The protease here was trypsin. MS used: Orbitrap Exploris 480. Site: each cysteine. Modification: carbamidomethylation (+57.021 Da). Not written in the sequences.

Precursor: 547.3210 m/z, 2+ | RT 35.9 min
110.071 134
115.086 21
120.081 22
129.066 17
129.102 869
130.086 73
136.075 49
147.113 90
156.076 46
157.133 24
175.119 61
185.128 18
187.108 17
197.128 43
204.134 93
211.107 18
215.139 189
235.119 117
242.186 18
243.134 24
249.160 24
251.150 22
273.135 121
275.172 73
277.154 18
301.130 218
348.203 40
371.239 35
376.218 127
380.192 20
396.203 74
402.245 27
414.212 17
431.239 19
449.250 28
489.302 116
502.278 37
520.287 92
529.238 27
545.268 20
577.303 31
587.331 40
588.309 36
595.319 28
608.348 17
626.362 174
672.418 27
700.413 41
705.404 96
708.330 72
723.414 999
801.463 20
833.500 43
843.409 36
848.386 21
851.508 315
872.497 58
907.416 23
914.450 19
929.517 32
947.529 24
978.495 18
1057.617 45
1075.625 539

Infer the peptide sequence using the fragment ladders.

The precursor's neutral mass is 1092.627 Da, given m/z 547.3210 and charge 2+.

From the C-terminus, the y series, with water plus one proton (19.018) as its origin:
y1 147.113: +128.095 = K
y2 204.134: +57.021 = G
y3 275.172: +71.038 = A
y4 376.218: +101.046 = T
y5 489.302: +113.084 = L/I
y6 626.362: +137.060 = H
y7 723.414: +97.052 = P
y8 851.508: +128.094 = K
Taking the last y ion from MH+ leaves 242.13 = perhaps E + L/I, or K + N (order unknown)

The b series goes from the N-terminus, and its starting value is a proton (1.007):
b2 243.134: +242.127 = perhaps E + L/I, or K + N (order unknown)
b(n) 947.529: +704.395 = a gap, left open
End of the b ladder to MH+ - H2O: 128.10 = K

Partial sequence: [242.127 Da]KPHLTAGK. Mass does not tell L from I, so L stands for either.

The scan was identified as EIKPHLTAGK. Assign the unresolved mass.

EI weighs 242.127, for the gap of 242.127.
Its calculated mass is 1092.629 Da, and the precursor gives 1092.627.

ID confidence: 99%
Peak assignments:
y1: 147.113
y2: 204.134
y3: 275.172
y4: 376.218
y5: 489.302
y6: 626.362
y7: 723.414
y8: 851.508
b2: 243.134
b9: 947.529
y1-H2O: 129.102
y1-NH3: 130.086
y2-NH3: 187.108
y6-H2O: 608.348
y7-H2O: 705.404
y8-H2O: 833.500
b5-H2O: 587.331
b5-NH3: 588.309
b6-H2O: 700.413
b7-H2O: 801.463
b8-H2O: 872.497
b9-H2O: 929.517
a2: 215.139
int(AG): 129.066
int(PH): 235.119
int(IK): 242.186
int(HL): 251.150
int(PHL): 348.203
int(PHLT): 449.250
int(PHLTA): 520.287
imm(H): 110.071